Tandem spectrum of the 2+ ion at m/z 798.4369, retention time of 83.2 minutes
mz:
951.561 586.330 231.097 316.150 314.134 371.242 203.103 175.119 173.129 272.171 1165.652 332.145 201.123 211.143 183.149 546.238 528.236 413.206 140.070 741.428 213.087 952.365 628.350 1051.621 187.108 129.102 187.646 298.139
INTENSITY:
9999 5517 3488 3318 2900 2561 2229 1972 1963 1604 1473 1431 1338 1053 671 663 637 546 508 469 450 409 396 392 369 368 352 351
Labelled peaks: 175.119: y1 +R, 272.171: y2 +P, 371.242: y3 +V, 628.350: y6 +AAD, 741.428: y7 +I, 951.561: y9 +PI, 1165.652: y11 +DV, 231.097: b2 +TE, 332.145: b3 +T, 546.238: b5 +VD, 213.087: b2-H2O, 314.134: b3-H2O, 413.206: b4-H2O, 528.236: b5-H2O, 203.103: a2, 173.129: int(TV-CO), 183.149: int(PI-CO), 201.123: int(TV), 211.143: int(PI), 298.139: int(TVD-H2O), 316.150: int(TVD)
Top candidate: TETVDVPIIAADVPR
P(correct): 99%
Modifications: none
Precursor error: +1.6 ppm
Share of listed intensity explained: 83%
Backbone bonds with an ion: 10 of 14

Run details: Origin (species): Microbacterium sp. LEw-1055. Sample conditions: strain: Viu22. Proteolysis was carried out with trypsin. The mass spectrometer used for acquisition was Q Exactive HF.